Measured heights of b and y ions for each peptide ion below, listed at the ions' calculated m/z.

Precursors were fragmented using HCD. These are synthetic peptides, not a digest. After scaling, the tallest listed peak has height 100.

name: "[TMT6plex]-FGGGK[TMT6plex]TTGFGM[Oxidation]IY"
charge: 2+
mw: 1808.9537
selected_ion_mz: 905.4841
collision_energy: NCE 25
m_z: [295.165, 377.239, 434.260, 442.201, 491.282, 499.222, 503.808, 548.303, 554.332, 582.843, 656.377, 684.887, 703.312, 717.368, 758.405, 804.360, 814.947, 1107.656, 1164.678, 1311.746, 1433.730]
i: [3, 19, 4, 2, 3, 1, 6, 2, 10, 6, 28, 17, 2, 1, 73, 2, 100, 3, 2, 1, 1]
ion: ["y2", "b1", "b2", "y3", "b3", "y4", "b6^2+", "b4", "b7^2+", "b8^2+", "b9^2+", "b10^2+", "y6", "y12^2+", "b11^2+", "y7", "b12^2+", "b7", "b8", "b9", "y12"]

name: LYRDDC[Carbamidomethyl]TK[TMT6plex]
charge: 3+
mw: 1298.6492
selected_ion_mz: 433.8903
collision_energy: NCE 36
m_z: [217.132, 277.155, 332.158, 376.276, 433.256, 477.323, 512.258, 548.283, 593.790, 637.354, 663.310, 752.381, 823.340, 867.408]
i: [3, 2, 2, 100, 2, 53, 24, 9, 63, 12, 34, 5, 4, 9]
ion: ["b3^2+", "b2", "b5^2+", "y1", "b3", "y2", "y6^2+", "b4", "y7^2+", "y3", "b5", "y4", "b6", "y5"]

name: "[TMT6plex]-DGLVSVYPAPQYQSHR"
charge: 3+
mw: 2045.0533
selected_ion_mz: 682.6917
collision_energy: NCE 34
m_z: [175.119, 312.178, 345.197, 399.210, 402.219, 409.699, 458.225, 493.744, 515.303, 527.268, 542.270, 614.371, 623.802, 690.332, 701.403, 800.472, 818.390, 915.443, 963.535, 986.480, 1083.533, 1131.625, 1246.596]
i: [12, 4, 3, 9, 4, 3, 100, 10, 31, 8, 20, 32, 10, 24, 78, 79, 11, 76, 37, 15, 64, 5, 5]
ion: ["y1", "y2", "b1", "y3", "b2", "y6^2+", "y7^2+", "y8^2+", "b3", "y4", "y9^2+", "b4", "y10^2+", "y5", "b5", "b6", "y6", "y7", "b7", "y8", "y9", "b9", "y10"]